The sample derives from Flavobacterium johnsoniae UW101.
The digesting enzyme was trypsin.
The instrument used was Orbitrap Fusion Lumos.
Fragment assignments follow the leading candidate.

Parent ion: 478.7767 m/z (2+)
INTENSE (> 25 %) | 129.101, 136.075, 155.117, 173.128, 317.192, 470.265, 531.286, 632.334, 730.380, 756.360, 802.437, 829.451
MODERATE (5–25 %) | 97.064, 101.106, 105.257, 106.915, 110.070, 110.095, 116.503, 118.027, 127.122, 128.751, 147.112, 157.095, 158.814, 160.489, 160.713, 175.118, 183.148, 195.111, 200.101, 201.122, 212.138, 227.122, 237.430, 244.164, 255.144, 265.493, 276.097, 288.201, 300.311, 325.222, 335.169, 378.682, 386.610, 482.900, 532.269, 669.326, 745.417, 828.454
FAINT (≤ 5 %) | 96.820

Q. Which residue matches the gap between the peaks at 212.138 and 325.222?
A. Difference 113.084, in line with leucine or isoleucine (L/I) (residue mass 113.084).

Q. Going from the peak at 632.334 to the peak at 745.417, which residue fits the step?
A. The interval measures 113.083 and matches leucine or isoleucine (L/I), residue mass 113.084.

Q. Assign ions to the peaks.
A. K immonium at 101.106; a1 at 127.122; b1 at 155.117; y1 at 175.118; b2-NH3 at 195.111; b2 at 212.138; y2-NH3 at 255.144; b3 at 325.222; prec-NH3²⁺ at 470.265; y5 at 531.286; y6 at 632.334; y7 at 745.417; y8 at 802.437

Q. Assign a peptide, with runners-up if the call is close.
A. (+26)-KGITATSPR 0.85; or other 0.15

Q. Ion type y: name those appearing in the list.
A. y1, y5, y6, y7 and y8.

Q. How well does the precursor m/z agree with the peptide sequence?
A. The error is -6.5 ppm, given a calculated m/z of 478.7798.